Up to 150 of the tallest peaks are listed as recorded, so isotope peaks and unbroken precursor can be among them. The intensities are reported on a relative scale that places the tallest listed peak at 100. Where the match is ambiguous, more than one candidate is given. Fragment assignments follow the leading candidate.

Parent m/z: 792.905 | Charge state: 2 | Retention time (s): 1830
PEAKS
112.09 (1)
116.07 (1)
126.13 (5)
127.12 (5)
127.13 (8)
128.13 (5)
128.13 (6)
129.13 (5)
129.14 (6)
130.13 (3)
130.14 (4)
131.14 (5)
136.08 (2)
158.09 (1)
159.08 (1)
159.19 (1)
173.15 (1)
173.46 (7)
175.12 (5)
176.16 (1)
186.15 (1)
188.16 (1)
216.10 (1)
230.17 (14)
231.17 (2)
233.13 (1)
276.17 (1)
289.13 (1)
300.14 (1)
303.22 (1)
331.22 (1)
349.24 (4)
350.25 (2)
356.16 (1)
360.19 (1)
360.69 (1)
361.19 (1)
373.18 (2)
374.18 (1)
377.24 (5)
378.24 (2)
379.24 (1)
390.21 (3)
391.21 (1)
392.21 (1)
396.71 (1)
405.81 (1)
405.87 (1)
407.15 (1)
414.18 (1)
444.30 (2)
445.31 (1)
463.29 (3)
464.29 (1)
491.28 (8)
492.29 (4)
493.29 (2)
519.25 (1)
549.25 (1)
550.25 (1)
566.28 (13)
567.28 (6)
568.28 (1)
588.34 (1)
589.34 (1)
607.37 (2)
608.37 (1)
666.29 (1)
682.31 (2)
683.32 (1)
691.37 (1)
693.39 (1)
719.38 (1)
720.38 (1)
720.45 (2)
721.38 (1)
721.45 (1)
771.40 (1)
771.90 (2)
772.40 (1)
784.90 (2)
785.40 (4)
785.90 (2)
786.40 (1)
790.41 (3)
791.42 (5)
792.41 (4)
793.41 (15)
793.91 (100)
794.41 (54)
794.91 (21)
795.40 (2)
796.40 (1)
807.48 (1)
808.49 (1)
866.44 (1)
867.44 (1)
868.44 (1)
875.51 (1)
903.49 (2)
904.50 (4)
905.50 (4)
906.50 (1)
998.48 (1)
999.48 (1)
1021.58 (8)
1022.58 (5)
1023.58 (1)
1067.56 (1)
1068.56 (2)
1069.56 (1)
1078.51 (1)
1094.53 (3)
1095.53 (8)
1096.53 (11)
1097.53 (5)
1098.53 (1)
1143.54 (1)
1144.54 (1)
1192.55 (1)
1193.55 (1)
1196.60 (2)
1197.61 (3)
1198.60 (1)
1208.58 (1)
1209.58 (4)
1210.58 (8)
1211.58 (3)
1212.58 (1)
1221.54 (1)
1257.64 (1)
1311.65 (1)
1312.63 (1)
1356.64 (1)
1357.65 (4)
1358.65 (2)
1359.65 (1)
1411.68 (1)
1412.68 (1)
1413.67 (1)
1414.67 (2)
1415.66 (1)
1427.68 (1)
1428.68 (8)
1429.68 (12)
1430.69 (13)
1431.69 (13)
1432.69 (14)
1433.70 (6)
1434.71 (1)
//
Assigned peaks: 112.09 Imm-R-17 | 126.13 reporter | 127.12 reporter | 127.13 reporter | 128.13 reporter | 128.13 reporter | 129.13 reporter | 129.14 reporter | 130.13 reporter | 130.14 reporter | 131.14 reporter | 136.08 Imm-Y | 158.09 y1-17 | 175.12 y1 | 230.17 whole tag | 231.17 whole tag isotope | 276.17 y2 | 349.24 a1 | 350.25 a1 isotope | 373.18 y3-17 | 374.18 y3-17 isotope | 377.24 b1 | 378.24 b1 isotope | 379.24 b1 2nd isotope | 390.21 y3 | 391.21 y3 isotope | 463.29 a2 | 464.29 a2 isotope | 491.28 b2 | 492.29 b2 isotope | 493.29 b2 2nd isotope | 519.25 y4 | 588.34 b3 | 682.31 y5 | 683.32 y5 isotope | 719.38 b4 | 790.41 b5 | 866.44 y7 | 867.44 y7 isotope | 868.44 y7 2nd isotope | 875.51 a6 | 903.49 b6 | 1094.53 y9 | 1208.58 y10
Interpretation: [TMT6plex]-FNPMAIYENTR (0.99)
Chemical formula: C68[13C]4H110N17[15N]O20S
Backbone bonds with an ion: 10 of 10
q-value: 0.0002
From protein: Lysozyme-like protein 4 (LYZL4, Q96KX0)
Protein positions: 57-67
Taxon: Homo sapiens
Stretches of unproven order: none

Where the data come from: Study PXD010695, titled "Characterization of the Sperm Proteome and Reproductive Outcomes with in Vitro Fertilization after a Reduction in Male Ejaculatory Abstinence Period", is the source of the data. Sample organism: Homo sapiens. Experimental condition: material: sperm from semen; clinical group: normal. The sample was digested using trypsin. Spectra were acquired by HCD fragmentation; the instrument was Orbitrap Fusion.